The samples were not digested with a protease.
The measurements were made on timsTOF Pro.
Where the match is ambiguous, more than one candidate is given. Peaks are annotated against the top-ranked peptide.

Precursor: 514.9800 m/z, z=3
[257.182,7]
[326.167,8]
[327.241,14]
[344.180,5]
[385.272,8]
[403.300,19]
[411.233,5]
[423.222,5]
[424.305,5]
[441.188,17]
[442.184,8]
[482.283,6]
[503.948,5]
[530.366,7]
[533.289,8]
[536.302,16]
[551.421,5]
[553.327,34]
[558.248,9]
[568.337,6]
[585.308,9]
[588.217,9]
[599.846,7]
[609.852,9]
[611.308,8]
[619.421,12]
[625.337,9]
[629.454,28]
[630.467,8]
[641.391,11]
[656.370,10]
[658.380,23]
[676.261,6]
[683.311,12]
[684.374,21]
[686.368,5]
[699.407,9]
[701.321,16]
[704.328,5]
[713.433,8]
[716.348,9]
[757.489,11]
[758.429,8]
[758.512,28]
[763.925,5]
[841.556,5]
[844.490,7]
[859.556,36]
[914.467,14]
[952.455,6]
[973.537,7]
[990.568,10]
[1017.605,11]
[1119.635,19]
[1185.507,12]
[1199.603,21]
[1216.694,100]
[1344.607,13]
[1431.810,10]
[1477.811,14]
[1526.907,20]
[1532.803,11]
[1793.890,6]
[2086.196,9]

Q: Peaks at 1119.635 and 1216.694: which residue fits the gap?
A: Observed 97.059, residue mass 97.053, matched to proline (P).

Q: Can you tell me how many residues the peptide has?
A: Number of residues: 13.

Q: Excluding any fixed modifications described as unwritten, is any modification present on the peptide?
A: No, none to report.

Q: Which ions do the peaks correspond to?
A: 403.30 y3, 758.51 y6, 859.56 y7, 1119.64 y9, 1216.69 y10, 658.38 y11++, 327.24 b3, 553.33 b5, 684.37 b6, 914.47 b8, 841.56 y7-H2O, 599.85 y10-H2O++, 699.41 y12-NH3++, 536.30 b5-NH3, 326.17 int VPE, 344.18 int TEI

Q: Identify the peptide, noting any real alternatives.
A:
1) KVVPEMTEILKKK [0.99]

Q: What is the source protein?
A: Electron transfer flavoprotein subunit alpha, mitochondrial (Etfa, Q99LC5), residues 321 to 333.

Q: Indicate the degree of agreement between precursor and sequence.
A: The calculated m/z equals 514.9811; accordingly, the error equals -2.1 ppm.